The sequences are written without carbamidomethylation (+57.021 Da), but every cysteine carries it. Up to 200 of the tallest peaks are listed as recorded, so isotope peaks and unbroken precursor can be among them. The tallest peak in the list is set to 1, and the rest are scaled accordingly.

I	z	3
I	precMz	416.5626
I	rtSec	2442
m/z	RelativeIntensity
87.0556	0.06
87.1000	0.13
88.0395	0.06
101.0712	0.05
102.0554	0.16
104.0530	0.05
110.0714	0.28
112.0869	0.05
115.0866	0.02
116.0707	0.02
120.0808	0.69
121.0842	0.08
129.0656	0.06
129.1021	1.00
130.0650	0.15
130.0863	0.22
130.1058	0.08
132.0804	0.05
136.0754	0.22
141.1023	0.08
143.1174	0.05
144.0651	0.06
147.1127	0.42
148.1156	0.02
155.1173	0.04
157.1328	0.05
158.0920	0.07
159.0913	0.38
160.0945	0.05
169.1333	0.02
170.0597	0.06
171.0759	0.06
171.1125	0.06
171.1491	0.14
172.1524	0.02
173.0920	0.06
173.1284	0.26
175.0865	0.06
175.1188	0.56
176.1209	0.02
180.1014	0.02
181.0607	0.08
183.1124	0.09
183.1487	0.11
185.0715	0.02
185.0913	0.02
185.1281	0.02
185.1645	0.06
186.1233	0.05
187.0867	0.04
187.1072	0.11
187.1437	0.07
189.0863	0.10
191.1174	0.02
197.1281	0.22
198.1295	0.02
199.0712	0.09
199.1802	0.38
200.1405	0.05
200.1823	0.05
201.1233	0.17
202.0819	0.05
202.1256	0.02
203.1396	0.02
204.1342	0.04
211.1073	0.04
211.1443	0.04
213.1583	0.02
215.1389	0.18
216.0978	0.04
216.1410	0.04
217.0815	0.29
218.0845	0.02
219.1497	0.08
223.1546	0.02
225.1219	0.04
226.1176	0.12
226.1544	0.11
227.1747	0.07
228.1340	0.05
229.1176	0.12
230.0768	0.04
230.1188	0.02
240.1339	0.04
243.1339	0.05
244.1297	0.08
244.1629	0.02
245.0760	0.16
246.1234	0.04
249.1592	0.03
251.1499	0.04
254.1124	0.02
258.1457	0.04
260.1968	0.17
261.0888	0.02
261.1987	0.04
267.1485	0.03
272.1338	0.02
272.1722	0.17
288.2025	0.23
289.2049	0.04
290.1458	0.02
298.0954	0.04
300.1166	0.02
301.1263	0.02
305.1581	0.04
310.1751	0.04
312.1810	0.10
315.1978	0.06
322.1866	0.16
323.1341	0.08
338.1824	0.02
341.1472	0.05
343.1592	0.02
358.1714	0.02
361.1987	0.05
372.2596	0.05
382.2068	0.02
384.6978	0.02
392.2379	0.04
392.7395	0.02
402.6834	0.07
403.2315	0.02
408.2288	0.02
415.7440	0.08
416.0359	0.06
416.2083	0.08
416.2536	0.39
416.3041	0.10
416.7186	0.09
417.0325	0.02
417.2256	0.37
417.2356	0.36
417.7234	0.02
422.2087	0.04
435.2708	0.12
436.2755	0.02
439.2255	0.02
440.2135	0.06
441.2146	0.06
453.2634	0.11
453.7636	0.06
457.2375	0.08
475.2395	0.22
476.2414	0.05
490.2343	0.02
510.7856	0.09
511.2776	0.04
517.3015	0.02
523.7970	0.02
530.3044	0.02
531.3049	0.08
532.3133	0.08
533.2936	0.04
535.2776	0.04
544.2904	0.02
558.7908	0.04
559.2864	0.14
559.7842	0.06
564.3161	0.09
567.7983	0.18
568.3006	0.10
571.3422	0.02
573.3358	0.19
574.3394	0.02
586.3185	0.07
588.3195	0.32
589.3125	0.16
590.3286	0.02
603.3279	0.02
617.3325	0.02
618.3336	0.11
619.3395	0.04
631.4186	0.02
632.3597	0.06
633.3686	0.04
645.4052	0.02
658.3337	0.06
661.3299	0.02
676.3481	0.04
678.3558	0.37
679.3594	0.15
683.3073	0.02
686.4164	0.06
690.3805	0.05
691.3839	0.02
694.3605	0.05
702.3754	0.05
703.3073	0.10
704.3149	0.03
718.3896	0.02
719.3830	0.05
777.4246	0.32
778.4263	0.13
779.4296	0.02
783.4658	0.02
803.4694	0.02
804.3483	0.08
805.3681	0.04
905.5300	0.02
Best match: INDKVNEIFR, probability 0.99
Elemental formula: C55H90N16O17; Monoisotopic mass: 1246.6670 Da; Precursor mass error: -0.8 ppm; Intensity explained: 23%; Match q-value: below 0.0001; Observed mass: 1246.666 Da; Residues the ladder does not order: none
Assigned peaks:
120.0808  imm F
175.1188  y1
678.3558  y5
777.4246  y6
567.7983  y9++
322.1866  y2
102.0554  imm E
679.3594  y5 M+1
559.2864  y9-NH3++
778.4263  y6 M+1
435.2708  y3
453.2634  y7++
568.3006  y9++ M+1
564.3161  y4
457.2375  int NDKV
121.0842  imm F M+1
158.0920  y1-NH3
559.7842  y9-NH3++ M+1
87.0556  imm N
453.7636  y7++ M+1
88.0395  imm D
112.0869  imm R-NH3
200.1405  a2
228.1340  b2
558.7908  y9-H2O++
305.1581  y2-NH3
211.1073  b2-NH3
358.1714  int NDK
661.3299  y5-NH3
176.1209  y1 M+1
436.2755  y3 M+1
779.4296  y6 M+2
343.1592  b3

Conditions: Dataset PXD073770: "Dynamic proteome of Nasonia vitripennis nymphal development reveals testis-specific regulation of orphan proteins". Sample origin: Nasonia vitripennis. Digestion enzyme: trypsin. Mass spectrometer used: Q Exactive HF.